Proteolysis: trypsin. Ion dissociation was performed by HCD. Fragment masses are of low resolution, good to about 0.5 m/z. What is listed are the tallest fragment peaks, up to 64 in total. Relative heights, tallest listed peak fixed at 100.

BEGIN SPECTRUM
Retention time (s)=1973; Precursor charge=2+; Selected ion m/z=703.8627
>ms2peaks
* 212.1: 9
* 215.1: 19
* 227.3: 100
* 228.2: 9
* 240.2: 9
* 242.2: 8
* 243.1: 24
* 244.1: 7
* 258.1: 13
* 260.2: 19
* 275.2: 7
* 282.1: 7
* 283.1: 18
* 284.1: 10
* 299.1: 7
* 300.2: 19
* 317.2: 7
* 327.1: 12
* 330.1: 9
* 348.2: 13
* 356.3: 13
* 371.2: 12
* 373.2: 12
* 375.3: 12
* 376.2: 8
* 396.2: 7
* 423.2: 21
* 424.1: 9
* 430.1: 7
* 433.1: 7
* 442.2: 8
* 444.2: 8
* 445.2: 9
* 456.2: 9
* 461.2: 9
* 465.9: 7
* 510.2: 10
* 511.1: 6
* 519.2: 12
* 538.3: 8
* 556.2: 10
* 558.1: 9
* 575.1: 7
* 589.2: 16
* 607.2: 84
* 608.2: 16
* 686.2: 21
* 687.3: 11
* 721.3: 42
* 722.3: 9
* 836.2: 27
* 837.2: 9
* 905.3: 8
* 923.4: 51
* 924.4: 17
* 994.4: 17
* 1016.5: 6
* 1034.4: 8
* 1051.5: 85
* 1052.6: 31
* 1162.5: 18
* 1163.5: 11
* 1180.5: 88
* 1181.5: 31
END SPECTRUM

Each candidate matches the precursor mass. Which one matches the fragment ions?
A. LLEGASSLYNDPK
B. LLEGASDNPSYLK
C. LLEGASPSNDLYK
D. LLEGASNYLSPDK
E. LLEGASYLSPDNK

Best fit: B

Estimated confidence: high
Peak assignments: 227.3 b_2+; 242.2 y_2-H2O+; 243.1 y_2-NH3+; 260.2 y_2+; 356.3 b_3+; 396.2 b_4-NH3+; 423.2 y_3+; 456.2 a_5+; 510.2 y_4+; 607.2 y_5+; 608.2 y_5+ 13C; 686.2 b_7+; 687.3 b_7+ 13C; 721.3 y_6+; 722.3 y_6+ 13C; 923.4 y_8+; 924.4 y_8+ 13C; 994.4 y_9+; 1051.5 y_10+; 1052.6 y_10+ 13C; 1162.5 y_11-H2O+; 1180.5 y_11+; 1181.5 y_11+ 13C